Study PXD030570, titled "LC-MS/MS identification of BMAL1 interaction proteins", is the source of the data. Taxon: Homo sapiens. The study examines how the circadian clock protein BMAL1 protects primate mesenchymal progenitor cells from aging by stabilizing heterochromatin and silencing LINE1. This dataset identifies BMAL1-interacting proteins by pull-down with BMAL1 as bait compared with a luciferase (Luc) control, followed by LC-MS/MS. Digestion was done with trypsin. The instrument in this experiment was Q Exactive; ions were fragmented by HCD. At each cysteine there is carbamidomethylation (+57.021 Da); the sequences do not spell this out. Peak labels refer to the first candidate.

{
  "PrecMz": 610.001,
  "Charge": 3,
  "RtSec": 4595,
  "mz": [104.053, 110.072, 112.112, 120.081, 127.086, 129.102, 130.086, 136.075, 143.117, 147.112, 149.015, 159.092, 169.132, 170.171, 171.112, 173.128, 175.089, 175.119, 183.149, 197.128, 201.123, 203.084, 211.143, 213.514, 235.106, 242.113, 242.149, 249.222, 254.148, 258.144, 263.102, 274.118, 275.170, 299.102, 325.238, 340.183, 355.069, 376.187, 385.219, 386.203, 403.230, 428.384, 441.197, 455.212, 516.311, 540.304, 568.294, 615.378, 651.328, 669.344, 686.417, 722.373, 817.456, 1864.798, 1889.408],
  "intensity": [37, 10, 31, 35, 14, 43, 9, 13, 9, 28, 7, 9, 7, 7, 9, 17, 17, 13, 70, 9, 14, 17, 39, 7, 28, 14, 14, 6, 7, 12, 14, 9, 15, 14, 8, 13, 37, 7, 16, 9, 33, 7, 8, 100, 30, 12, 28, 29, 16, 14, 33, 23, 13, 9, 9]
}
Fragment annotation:
| m/z | ion |
|---|---|
| 147.112 | y1 |
| 275.170 | y2 |
| 403.230 | y3 |
| 516.311 | y4 |
| 615.378 | y5 |
| 686.417 | y6 |
| 817.456 | y7 |
| 211.143 | b2 |
| 340.183 | b3 |
| 455.212 | b4 |
| 568.294 | b5 |
| 669.344 | b6 |
| 129.102 | y1-H2O |
| 130.086 | y1-NH3 |
| 258.144 | y2-NH3 |
| 385.219 | y3-H2O |
| 386.203 | y3-NH3 |
| 651.328 | b6-H2O |
| 722.373 | b7-H2O |
| 183.149 | a2 |
| 540.304 | a5 |
| 143.117 | int. AV-CO |
| 171.112 | int. AV |
| 173.128 | int. SI-CO |
| 175.089 | int. AM-CO |
| 201.123 | int. SI |
| 203.084 | int. AM |
| 242.149 | int. IQ |
| 274.118 | int. AMA |
| 104.053 | imm M |
Rank 1: (+26)-ALEDITASIAMAVIQQK 90%
Mods: an acetaldehyde adduct on the N-terminus | Monoisotopic mass: 1826.9812 Da | Cleavages seen: 12 of 16 | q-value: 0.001 | Protein match: Gem-associated protein 4 (GEMIN4, P57678) | Neutral mass: 1826.981 Da